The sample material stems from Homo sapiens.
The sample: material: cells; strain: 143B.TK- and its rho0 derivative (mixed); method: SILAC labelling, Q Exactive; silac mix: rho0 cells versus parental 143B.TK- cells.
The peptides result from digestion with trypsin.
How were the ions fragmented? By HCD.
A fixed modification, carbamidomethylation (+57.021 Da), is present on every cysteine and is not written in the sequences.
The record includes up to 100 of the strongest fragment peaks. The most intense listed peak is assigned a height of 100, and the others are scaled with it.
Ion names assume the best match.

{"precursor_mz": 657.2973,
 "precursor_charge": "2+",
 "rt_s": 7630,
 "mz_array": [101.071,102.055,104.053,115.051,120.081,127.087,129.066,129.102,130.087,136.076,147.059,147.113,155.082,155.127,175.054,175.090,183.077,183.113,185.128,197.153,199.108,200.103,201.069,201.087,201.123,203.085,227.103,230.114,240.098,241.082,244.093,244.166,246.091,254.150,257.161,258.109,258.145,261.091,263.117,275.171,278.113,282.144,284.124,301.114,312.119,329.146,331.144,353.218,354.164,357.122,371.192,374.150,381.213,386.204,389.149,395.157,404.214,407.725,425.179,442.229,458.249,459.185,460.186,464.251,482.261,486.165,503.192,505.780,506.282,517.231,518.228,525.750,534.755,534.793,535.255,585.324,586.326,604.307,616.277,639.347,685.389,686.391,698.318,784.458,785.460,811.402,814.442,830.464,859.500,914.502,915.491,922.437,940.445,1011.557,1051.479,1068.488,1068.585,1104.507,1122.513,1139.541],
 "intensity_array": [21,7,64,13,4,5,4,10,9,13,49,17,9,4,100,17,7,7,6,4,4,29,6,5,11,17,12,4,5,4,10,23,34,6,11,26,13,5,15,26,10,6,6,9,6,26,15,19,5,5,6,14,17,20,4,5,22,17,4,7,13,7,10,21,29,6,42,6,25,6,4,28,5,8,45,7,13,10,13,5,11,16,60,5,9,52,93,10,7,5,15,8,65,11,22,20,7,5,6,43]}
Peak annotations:
y1+ +K	147.113
y2+ +Q	275.171
y3+ +E	404.214
y4+ +M	535.255
y5+ +Y	698.318
y6+ +L	811.402
y7+ +E	940.445
y8++ +Q	534.755
y9+ +A	1139.541
b1+ +(+43.01)-M	175.054
b2+ +A	246.091
b3+ +Q	374.150
b4+ +E	503.192
b5+ +L	616.277
y1-H2O+	129.102
y1-NH3+	130.087
y2-H2O+	257.161
y2-NH3+	258.145
y3-H2O+	386.204
y4-NH3+	518.228
y7-H2O+	922.437
y8-NH3+	1051.479
y8-H2O++	525.750
y9-NH3+	1122.513
b3-NH3+	357.122
b4-NH3+	486.165
a1+	147.059
internal AQ	200.103
internal QE-CO	230.114
internal QE-H2O	240.098
internal QE	258.109
internal ME	261.091
internal AQE	329.146
internal QEL	371.192
internal MEQ	389.149
internal AQEL	442.229
immonium Q	101.071
immonium E	102.055
immonium M	104.053
immonium Y	136.076
Candidates:
- (+43.01)-MAQELYMEQK 99%
Error: +0.7 ppm; Intensity explained: 58%; Protein: Eukaryotic translation initiation factor 3 subunit B (EIF3B, P55884); Location: 763-772; Residues the ladder does not order: none